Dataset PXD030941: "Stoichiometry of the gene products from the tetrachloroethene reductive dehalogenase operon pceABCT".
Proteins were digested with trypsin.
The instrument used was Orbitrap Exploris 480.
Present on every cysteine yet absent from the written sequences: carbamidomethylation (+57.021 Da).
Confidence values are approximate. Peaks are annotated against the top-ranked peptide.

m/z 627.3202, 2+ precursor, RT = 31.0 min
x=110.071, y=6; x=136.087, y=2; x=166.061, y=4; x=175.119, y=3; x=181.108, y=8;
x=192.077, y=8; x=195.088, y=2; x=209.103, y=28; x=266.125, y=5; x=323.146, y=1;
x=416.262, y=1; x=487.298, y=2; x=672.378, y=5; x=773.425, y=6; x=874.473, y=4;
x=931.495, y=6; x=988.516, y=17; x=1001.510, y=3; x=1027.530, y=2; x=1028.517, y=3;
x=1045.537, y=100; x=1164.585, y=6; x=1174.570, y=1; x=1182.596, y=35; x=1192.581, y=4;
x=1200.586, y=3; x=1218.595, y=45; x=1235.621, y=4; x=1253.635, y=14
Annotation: 175.119 y1, 416.262 y4, 487.298 y5, 672.378 y7, 773.425 y8, 874.473 y9, 931.495 y10, 988.516 y11, 1045.537 y12, 1182.596 y13, 209.103 b2, 266.125 b3, 323.146 b4, 1027.530 y12-18, 1028.517 y12-17, 1164.585 y13-18, 181.108 a2, 1253.635 p, 195.088 int HG, 110.071 H immonium
Call: AHGGGTTGQAGALR
Confidence: confident
PTMs: none
Formula: C50H84N20O18
Precursor mass error: -1.1 ppm
Residues whose order the peaks leave open: G8-Q9, G11-L13